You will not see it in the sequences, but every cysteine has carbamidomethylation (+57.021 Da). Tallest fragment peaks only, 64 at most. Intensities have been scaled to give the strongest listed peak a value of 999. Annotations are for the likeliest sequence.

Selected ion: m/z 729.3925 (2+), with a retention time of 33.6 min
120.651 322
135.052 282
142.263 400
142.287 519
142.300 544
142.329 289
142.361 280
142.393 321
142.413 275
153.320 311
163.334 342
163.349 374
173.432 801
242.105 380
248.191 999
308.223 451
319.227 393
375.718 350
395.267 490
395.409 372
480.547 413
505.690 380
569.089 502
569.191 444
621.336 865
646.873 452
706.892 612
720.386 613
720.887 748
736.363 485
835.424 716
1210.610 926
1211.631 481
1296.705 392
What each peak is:
248.191	y2
1210.610	b11
621.336	y6
720.887	p-NH3^2+
835.424	y8
720.386	p-H2O^2+
736.363	y7
319.227	y3
Candidates, best first:
1) K(+4.03)DENK(+4.03)VDGMNAPK(+4.03), 0.50
Neutral mass: 1456.770 Da

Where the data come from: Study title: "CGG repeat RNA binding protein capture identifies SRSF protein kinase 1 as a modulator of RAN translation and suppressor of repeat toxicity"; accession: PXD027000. Derived from Homo sapiens. The sample: strain: HEK293T; material: cells; extract: FLAG pull-down of PP7-tagged RNA. Digested with trypsin. MS/MS on Orbitrap Fusion, fragmentation by HCD.